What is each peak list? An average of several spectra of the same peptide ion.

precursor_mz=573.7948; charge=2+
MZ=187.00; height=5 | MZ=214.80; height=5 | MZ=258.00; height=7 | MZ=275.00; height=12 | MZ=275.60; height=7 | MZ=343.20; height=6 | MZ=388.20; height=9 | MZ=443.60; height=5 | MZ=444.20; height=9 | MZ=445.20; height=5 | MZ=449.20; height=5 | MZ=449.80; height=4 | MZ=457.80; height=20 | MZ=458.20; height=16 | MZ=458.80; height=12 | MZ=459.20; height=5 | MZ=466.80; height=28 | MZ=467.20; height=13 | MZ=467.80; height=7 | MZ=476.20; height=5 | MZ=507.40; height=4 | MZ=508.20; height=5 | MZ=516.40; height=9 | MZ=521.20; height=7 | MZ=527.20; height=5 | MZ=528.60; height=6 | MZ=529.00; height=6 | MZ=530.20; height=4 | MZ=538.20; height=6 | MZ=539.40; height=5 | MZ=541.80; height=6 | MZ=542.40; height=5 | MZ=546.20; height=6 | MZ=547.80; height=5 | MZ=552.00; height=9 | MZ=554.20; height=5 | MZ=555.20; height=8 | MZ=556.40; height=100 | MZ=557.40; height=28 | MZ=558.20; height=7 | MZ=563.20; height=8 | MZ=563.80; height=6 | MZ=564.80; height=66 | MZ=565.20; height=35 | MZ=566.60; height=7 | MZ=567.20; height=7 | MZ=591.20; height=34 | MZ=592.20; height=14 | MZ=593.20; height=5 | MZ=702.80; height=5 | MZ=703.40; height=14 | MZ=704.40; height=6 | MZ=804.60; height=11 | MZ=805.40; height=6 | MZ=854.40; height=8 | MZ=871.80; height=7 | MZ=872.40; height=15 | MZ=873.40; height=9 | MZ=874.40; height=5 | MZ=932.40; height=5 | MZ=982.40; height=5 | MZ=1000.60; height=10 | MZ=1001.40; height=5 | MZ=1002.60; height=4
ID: DVQTM[Oxidation]PAIQK
How sure: 99%
Other possibilities: none
Modifications: oxidation on M5 | Theoretical neutral mass: 1145.5751 Da | Matched intensity: 61% | Taxon: Danio rerio
Matched peaks: 187.00: a2 | 275.00: y2 | 343.20: b3 | 388.20: y3 | 444.20: b4 | 457.80: y8-H2O^2+ | 466.80: y8^2+ | 516.40: y9^2+ | 556.40: y5 | 557.40: y5 isotope | 564.80: precursor-H2O^2+ | 591.20: b5 | 592.20: b5 isotope | 703.40: y6 | 704.40: y6 isotope | 804.60: y7 | 805.40: y7 isotope | 854.40: b8-H2O | 872.40: b8 | 873.40: b8 isotope | 932.40: y8 | 982.40: b9-H2O | 1000.60: b9 | 1001.40: b9 isotope

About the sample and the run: The specimen is from Danio rerio. For these spectra the fragmentation method was CID. MS2 resolution: low (0.5 m/z tolerance).